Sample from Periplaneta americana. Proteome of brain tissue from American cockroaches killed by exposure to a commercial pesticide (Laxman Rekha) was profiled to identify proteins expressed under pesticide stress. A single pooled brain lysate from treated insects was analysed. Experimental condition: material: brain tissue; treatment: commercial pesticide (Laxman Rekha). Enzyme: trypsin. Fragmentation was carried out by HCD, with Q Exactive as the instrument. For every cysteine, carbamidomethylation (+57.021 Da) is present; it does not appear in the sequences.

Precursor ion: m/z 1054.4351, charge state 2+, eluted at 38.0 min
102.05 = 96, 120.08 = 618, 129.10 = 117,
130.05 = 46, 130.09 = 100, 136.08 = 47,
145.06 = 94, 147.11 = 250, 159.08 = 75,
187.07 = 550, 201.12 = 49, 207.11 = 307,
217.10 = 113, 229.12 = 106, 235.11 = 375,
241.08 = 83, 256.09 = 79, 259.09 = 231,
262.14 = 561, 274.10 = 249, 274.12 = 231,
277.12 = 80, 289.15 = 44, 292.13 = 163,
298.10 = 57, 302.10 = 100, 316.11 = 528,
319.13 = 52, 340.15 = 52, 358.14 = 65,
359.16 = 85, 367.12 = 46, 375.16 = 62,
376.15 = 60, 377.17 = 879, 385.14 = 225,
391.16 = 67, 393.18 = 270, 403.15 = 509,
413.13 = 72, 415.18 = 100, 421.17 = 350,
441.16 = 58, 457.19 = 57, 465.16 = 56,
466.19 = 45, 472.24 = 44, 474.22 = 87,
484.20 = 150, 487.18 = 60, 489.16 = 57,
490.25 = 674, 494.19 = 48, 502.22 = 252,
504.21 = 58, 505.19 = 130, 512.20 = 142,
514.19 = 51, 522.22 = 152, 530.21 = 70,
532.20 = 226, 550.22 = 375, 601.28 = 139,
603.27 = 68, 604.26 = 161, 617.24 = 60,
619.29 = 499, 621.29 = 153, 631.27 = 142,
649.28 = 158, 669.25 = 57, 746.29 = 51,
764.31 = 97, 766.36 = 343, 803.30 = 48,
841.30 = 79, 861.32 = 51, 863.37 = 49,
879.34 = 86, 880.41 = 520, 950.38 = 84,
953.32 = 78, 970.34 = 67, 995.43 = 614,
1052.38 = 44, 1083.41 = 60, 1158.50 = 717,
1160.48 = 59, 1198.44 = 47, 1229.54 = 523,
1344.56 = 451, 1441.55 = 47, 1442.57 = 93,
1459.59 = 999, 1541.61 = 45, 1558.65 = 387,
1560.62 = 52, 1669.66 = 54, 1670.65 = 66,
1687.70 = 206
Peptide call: FSGEEVDDAYDNFEIDDK
Confidence in the match: almost certain, 99%
Mods: none; Precursor mass error: +0.7 ppm; Share of listed intensity explained: 82%; Precursor neutral mass: 2106.856 Da
Annotated peaks:
1459.59	y12+
377.17	y3+
1158.50	y9+
490.25	y4+
120.08	imm. F
995.43	y8+
262.14	y2+
187.07	internal GE
316.11	internal GEE
1229.54	y10+
880.41	y7+
403.15	internal SGEE
619.29	y5+
1344.56	y11+
1558.65	y13+
235.11	b2+
550.22	b5+
421.17	b4+
766.36	y6+
207.11	a2+
393.18	a4+
147.11	y1+
274.10	internal SGE
259.09	internal EE
274.12	b3-H2O+
532.20	b5-H2O+
1687.70	y14+
292.13	b3+
649.28	b6+
621.29	a6+
522.22	a5+
631.27	b6-H2O+
601.28	y5-H2O+
129.10	y1-H2O+
217.10	b2-H2O+
229.12	internal EV
302.10	internal DDA
415.18	internal GEEV
130.09	y1-NH3+
764.31	b7+
102.05	imm. E
145.06	internal SG
879.34	b8+
359.16	y3-H2O+
950.38	b9+
241.08	internal EE-H2O
277.12	internal FE
256.09	internal SGE-H2O
159.08	internal GE-CO
391.16	internal NFE
298.10	internal GEE-H2O
465.16	internal DDAY
861.32	b8-H2O+
201.12	internal EV-CO
136.08	imm. Y
472.24	y4-H2O+